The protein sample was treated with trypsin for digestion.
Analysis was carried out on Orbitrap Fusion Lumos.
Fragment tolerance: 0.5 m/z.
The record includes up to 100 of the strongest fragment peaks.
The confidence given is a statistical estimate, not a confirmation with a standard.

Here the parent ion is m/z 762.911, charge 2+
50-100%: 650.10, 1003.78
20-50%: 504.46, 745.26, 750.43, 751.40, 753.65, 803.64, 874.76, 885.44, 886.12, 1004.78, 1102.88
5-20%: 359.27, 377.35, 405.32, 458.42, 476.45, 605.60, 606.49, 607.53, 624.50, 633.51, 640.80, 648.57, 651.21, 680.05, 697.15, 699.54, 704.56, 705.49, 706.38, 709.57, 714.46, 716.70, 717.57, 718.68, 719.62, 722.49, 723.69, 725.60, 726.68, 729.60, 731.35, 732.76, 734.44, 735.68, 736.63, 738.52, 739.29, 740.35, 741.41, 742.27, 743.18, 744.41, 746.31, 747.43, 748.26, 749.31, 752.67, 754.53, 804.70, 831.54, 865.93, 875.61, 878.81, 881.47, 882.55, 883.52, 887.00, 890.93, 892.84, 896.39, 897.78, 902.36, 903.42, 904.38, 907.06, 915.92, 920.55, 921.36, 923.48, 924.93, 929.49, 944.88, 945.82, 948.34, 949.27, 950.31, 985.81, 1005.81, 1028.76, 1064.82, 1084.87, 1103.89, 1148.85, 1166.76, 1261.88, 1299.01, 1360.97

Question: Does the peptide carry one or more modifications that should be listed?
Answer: None.

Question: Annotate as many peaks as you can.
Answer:
y4: 458.42
b5-18: 504.46
b6-18: 633.51
y12^2+: 650.10
y6-17: 699.54
b7-18: 704.56
y6: 716.70
y6 13C: 717.57
b7: 722.49
parent-18^2+: 753.65
y7: 803.64
y7 13C: 804.70
y8: 874.76
y8 13C: 875.61
b9-18: 920.55
y9-18: 985.81
y9: 1003.78
y9 13C: 1004.78
y10: 1102.88
y10 13C: 1103.89
b11: 1166.76
b12-18: 1261.88
y12: 1299.01
b13-18: 1360.97

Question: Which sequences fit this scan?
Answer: EPPVVEASEEVLVK (prob. 99%)

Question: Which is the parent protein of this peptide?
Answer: Senescence domain-containing protein (SELMODRAFT_77517, D8QT22), residues 92 to 105.

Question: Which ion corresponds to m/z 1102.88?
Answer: For m/z 1102.88, the assignment is y10: the last 10 residues (VEASEEVLVK), charge 1+.